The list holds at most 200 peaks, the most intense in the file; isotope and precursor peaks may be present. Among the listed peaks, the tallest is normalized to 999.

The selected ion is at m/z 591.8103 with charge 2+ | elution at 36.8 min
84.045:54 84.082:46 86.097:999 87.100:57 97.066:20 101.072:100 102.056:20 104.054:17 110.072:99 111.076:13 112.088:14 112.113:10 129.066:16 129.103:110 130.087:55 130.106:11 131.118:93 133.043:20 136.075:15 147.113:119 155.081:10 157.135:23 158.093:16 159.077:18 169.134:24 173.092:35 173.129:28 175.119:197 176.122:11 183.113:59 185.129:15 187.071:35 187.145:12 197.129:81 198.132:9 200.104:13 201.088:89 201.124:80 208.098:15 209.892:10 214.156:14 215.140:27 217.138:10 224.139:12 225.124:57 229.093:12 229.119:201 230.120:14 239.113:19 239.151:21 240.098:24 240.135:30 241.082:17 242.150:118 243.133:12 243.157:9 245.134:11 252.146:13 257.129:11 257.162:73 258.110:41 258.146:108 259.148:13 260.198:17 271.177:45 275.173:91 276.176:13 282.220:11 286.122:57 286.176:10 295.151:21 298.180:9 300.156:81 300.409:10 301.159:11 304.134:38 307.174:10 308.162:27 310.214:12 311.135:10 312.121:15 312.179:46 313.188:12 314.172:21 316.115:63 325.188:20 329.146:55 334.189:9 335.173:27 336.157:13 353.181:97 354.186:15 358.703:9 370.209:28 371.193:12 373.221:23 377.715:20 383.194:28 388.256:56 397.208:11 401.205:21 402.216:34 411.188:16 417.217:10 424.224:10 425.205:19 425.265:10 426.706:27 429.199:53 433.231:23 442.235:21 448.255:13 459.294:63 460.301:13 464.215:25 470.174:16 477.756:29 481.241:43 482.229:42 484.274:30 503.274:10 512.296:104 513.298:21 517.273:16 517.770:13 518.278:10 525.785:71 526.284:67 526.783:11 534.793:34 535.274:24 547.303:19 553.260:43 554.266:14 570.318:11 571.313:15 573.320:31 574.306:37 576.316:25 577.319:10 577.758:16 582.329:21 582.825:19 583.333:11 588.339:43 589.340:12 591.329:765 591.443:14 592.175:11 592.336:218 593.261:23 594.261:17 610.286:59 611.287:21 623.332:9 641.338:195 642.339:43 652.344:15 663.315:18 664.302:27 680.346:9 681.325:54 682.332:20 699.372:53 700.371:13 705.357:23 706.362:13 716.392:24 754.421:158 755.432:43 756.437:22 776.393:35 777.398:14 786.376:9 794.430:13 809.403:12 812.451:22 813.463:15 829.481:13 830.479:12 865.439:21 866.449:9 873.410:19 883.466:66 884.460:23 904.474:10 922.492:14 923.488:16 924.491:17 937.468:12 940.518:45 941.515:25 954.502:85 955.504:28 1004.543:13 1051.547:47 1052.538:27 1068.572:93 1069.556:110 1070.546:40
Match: LDAEIESIHR (confidence 99%)
PTMs: none
Formula: C50H83N15O18
Calculated monoisotopic mass: 1181.6041 Da
Precursor mass error: +1.7 ppm
Share of listed intensity explained: 38%
Cleavages seen: 9 of 9
Protein match: Transcobalamin 1 (TCN1, A0A0B4UD87)
Position in protein: 124-133
What each peak is:
- immonium E-H2O, 84.045
- immonium L/I, 86.097
- immonium L/I M+1, 87.100
- immonium E, 102.056
- immonium H, 110.072
- immonium H M+1, 111.076
- immonium R-NH3, 112.088
- y(1)-NH3, 158.093
- int(DA-CO), 159.077
- int(AE-CO), 173.092
- y(1), 175.119
- y(1) M+1, 176.122
- int(DA), 187.071
- int(AE), 201.088
- a(2), 201.124
- int(EI-CO), 215.140
- int(EI-H2O), 225.124
- b(2), 229.119
- b(2) M+1, 230.120
- int(EI), 243.133
- y(2)-NH3, 295.151
- b(3), 300.156
- b(3) M+1, 301.159
- y(2), 312.179
- int(AEI), 314.172
- int(DAE), 316.115
- y(6)++, 377.715
- a(4), 401.205
- b(4)-H2O, 411.188
- y(3), 425.265
- b(4), 429.199
- y(7)-H2O++, 433.231
- y(7)++, 442.235
- y(8)++, 477.756
- y(4), 512.296
- y(4) M+1, 513.298
- y(9)++, 535.274
- y(5)-H2O, 623.332
- y(5), 641.338
- y(5) M+1, 642.339
- y(6), 754.421
- y(7), 883.466
- y(8)-NH3, 937.468
- y(8), 954.502
- y(8) M+1, 955.504

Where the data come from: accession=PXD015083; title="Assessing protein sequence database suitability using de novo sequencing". The study evaluates automated de novo peptide sequencing as a way to judge whether tandem mass spectra contain peptide spectra and whether a protein sequence database suits a sample from unsequenced species or mixed communities. Various samples were analysed, including human cells, nematodes, insects, cave bear bone, fish hydrogel and glacial silt; this run is the ampullae of Lorenzini hydrogel from a little skate. Digestion protease: trypsin. The fragmentation method was HCD.